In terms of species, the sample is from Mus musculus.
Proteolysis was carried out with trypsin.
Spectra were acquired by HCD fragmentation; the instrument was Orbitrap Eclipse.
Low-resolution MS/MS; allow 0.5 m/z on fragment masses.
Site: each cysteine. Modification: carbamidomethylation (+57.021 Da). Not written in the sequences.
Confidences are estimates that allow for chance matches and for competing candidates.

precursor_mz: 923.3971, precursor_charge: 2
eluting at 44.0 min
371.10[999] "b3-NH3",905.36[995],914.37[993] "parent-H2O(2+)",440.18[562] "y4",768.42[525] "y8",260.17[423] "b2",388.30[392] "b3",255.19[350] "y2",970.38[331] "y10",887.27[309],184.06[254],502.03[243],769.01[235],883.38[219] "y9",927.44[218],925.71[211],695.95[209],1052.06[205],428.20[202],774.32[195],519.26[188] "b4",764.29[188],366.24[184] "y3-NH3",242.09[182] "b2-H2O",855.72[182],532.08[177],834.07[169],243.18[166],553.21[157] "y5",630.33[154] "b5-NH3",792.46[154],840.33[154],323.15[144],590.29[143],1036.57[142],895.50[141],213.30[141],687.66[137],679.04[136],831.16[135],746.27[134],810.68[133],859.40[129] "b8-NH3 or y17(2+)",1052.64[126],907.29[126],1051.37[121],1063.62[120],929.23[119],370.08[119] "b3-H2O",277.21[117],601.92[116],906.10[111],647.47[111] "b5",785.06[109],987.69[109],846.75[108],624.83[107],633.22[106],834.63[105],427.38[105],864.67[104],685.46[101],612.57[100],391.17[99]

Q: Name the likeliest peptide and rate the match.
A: QMQMQGGDSDSGALGQHV
ID confidence: 99%

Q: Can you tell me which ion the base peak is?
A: The peak at m/z 371.10 is assigned to b3-NH3, which represents the first 3 residues (QMQ), charge 1+ after loss of ammonia.

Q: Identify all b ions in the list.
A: b2, b3, b4 and b5.